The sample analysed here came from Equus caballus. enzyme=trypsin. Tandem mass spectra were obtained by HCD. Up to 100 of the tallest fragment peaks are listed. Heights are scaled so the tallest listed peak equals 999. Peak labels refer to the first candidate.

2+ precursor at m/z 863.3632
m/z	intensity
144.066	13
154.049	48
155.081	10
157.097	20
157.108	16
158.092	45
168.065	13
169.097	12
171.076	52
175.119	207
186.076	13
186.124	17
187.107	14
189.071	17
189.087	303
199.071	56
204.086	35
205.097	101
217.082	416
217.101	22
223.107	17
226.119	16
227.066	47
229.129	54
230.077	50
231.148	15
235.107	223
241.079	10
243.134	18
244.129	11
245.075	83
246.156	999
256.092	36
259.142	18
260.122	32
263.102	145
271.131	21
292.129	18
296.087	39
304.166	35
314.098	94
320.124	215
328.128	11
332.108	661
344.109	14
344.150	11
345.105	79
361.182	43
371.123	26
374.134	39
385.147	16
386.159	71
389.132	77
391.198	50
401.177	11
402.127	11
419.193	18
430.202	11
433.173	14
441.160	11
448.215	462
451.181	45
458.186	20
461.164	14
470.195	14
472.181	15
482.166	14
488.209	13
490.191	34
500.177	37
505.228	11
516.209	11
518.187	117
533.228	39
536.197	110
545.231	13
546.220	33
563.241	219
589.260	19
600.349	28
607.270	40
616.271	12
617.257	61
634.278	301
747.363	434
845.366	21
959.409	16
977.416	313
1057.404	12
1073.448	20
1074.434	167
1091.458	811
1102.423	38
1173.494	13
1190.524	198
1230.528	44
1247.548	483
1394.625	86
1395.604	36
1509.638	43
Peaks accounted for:
157.097  int. GV
157.108  y1-H2O
158.092  y1-NH3
175.119  y1
189.087  a2
199.071  b2-H2O
205.097  int. FG
217.082  b2
227.066  int. ED-H2O
229.129  y2-NH3
230.077  int. ND
235.107  int. DF-CO
245.075  int. ED
246.156  y2
263.102  int. DF
304.166  int. FGV
314.098  b3-H2O
320.124  int. DFG
332.108  b3
345.105  int. NDD
361.182  y3
389.132  int. ADSD
419.193  int. DFGV
430.202  y4-H2O
448.215  y4
458.186  int. NDDL
461.164  b4-H2O
518.187  b5-H2O
536.197  b5
545.231  y5-H2O
546.220  y5-NH3
563.241  y5
616.271  y6-H2O
617.257  b6-H2O
634.278  y6
747.363  y7
845.366  y8-NH3
959.409  y9-H2O
977.416  y9
1073.448  y10-H2O
1074.434  b10-H2O
1091.458  y10
1173.494  y11-NH3
1190.524  y11
1230.528  y12-NH3
1247.548  y12
1394.625  y13
1509.638  y14
Sequence: SEDFGVNDDLADSDAR (0.99)
PTMs: none | Mass error: -0.4 ppm | Intensity explained: 87% | Bonds covered: 13 of 15